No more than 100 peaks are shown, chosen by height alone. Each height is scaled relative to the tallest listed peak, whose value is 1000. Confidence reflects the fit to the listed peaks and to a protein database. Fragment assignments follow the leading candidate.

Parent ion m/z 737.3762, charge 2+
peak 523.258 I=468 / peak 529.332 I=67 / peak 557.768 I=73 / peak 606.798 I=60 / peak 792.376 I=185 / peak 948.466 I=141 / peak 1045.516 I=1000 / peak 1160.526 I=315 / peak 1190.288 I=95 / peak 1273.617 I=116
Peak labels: 792.38 y(7) | 948.47 y(9) +GV | 1045.52 y(10) +P | 523.26 y(10) 2+ | 1160.53 y(11) +D | 1273.62 y(12) +I
What it could be:
#1 VTIDPGVDNSDTLK (0.90)
Modifications: none; Molecular formula: C62H104N16O25; Calculated monoisotopic mass: 1472.7359 Da; Error: +1.4 ppm; Bonds covered: 5 of 13; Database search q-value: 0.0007; Protein: Chaperone protein dnaJ GFA2, mitochondrial (GFA2, Q8GWW8); Species: Arabidopsis thaliana; Observed mass: 1472.738 Da; Order taken from the database: V1-T2, G6-V7, D8-K14

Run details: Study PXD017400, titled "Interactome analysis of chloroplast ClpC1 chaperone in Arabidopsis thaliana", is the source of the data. Organism: Arabidopsis thaliana. Sample details: material: rosette leaf, StrepTactin affinity eluate. Digestion: trypsin. Which instrument? Q Exactive.